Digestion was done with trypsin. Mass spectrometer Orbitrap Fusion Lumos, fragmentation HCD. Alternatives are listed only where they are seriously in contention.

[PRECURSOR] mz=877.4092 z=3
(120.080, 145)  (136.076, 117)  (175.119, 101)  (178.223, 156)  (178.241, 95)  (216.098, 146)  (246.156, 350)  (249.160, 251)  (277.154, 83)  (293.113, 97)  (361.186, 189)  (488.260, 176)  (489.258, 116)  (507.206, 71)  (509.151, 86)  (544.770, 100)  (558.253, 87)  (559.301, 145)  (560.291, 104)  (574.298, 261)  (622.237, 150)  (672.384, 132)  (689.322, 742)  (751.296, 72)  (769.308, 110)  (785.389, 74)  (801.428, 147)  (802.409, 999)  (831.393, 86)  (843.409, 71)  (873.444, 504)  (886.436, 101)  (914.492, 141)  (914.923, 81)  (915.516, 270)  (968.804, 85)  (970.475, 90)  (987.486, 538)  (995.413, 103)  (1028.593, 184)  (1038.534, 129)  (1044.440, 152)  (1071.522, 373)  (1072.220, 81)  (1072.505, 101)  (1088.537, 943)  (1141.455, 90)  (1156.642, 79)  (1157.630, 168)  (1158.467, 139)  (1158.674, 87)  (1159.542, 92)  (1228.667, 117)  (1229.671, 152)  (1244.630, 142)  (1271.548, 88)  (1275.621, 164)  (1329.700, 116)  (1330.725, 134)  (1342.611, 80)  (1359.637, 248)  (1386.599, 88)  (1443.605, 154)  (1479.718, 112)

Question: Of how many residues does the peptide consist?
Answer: 23 residues in total.

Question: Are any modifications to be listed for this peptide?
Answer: No reportable modification.

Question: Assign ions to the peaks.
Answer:
175.119: y1 +R
246.156: y2 +A
361.186: y3 +D
574.298: y5 +NV
689.322: y6 +D
802.409: y7 +L
873.444: y8 +A
987.486: y9 +N
1088.537: y10 +T
544.770: y10²⁺
1244.630: y12 +GV
1359.637: y13 +D
277.154: b2 +IY
507.206: b4 +DD
622.237: b5 +D
769.308: b6 +F
1044.440: b8 +FQ
1158.467: b9 +N
1271.548: b10 +L
1386.599: b11 +D
1443.605: b12 +G
785.389: y7-NH3
970.475: y9-NH3
1071.522: y10-NH3
1342.611: y13-NH3
751.296: b6-H2O
1141.455: b9-NH3
249.160: a2
216.098: int TN
509.151: int YDDD
120.080: imm(F)
136.076: imm(Y)

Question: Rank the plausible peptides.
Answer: IYDDDFFQNLDGVTNALDNVDAR (almost certain)

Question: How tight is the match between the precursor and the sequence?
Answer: Since the calculated m/z is 877.4050, the error works out to +4.8 ppm.